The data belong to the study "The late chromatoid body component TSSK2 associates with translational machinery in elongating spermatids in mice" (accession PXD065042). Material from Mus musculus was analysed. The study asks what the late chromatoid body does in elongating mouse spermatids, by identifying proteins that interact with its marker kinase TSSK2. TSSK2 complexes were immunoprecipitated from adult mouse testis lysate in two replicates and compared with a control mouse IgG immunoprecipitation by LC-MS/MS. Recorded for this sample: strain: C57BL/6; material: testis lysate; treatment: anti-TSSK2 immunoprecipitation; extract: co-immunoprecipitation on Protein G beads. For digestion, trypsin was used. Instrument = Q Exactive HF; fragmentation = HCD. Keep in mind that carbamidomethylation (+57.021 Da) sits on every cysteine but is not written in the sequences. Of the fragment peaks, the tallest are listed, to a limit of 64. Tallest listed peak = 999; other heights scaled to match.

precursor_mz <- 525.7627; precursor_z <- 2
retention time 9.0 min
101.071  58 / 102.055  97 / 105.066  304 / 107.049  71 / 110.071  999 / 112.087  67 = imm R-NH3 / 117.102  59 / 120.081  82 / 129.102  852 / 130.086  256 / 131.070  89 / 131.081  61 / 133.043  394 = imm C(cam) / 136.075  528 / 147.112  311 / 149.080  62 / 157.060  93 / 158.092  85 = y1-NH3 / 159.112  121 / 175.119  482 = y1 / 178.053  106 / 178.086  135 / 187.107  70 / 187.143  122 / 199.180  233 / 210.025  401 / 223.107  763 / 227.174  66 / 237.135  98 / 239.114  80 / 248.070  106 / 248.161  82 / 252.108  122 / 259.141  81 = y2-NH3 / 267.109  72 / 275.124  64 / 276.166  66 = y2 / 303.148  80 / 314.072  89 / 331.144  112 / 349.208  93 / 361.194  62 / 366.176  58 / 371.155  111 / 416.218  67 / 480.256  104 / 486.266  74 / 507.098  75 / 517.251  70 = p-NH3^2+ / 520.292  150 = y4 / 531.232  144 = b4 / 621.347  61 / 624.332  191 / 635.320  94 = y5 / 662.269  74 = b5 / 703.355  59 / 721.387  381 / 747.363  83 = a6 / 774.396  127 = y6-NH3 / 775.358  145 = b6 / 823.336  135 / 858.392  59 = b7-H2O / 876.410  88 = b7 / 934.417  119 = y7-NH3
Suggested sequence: VCRDMITR, 0.99
Modified residues: only the fixed ones | Calculated monoisotopic mass: 1049.5110 Da | Precursor error: -0.2 ppm | Explained intensity: 22% | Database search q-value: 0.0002